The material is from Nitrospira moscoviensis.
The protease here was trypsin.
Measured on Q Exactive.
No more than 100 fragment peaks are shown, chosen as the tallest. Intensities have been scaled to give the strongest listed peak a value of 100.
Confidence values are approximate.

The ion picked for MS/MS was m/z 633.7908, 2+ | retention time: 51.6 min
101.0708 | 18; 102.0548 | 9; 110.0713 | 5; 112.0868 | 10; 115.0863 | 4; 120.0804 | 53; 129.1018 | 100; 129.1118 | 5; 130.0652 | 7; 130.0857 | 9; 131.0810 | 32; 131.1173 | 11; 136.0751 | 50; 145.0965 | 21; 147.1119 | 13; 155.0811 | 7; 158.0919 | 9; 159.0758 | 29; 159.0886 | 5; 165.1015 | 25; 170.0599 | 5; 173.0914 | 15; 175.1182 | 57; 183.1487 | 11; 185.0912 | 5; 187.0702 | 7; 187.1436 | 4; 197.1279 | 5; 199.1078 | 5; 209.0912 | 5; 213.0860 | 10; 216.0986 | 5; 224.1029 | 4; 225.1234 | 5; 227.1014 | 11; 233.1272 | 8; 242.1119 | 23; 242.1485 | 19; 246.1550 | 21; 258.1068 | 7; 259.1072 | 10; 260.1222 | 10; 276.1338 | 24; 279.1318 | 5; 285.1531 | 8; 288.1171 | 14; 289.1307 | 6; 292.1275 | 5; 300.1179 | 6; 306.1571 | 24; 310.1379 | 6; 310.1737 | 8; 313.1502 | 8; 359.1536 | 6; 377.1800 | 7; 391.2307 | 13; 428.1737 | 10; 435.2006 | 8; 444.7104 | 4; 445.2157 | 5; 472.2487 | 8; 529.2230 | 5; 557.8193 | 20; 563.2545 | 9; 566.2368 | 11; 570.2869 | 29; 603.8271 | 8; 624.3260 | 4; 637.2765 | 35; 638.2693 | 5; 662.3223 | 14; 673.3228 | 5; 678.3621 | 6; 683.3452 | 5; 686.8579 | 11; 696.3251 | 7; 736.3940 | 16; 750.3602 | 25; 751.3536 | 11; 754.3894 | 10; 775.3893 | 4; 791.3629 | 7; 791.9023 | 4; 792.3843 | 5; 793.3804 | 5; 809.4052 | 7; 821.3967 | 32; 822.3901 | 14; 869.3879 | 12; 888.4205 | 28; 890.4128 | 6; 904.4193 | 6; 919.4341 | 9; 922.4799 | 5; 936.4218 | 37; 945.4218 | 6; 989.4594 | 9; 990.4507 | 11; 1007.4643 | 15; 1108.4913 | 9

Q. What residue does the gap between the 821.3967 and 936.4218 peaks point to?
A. The gap equals 115.0251 and corresponds to aspartate (D), which has a residue mass of 115.0269.

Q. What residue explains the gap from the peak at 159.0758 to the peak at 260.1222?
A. The separation is 101.0464, consistent with threonine (T) at residue mass 101.0477.

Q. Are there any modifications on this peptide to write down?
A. None to report.

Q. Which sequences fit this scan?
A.
  SATADALAMEMR (high)

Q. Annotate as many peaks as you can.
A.
175.1182	y1
936.4218	y8
637.2765	y5
821.3967	y7
131.0810	a2
159.0758	b2
750.3602	y6
306.1571	y2
242.1119	b3-H2O
1007.4643	y9
288.1171	int(TAD)
566.2368	y4
428.1737	b5-H2O
260.1222	b3
112.0868	immonium R-NH3
158.0919	y1-NH3
102.0548	immonium E
989.4594	y9-H2O
313.1502	b4-H2O
435.2006	y3
258.1068	int(ADA)
359.1536	int(ATAD)
289.1307	y2-NH3
129.1118	immonium R

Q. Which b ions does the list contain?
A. b2 and b3.

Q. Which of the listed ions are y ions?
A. y1, y2, y3, y4, y5, y6, y7, y8 and y9.

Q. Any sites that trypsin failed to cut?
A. Zero missed sites.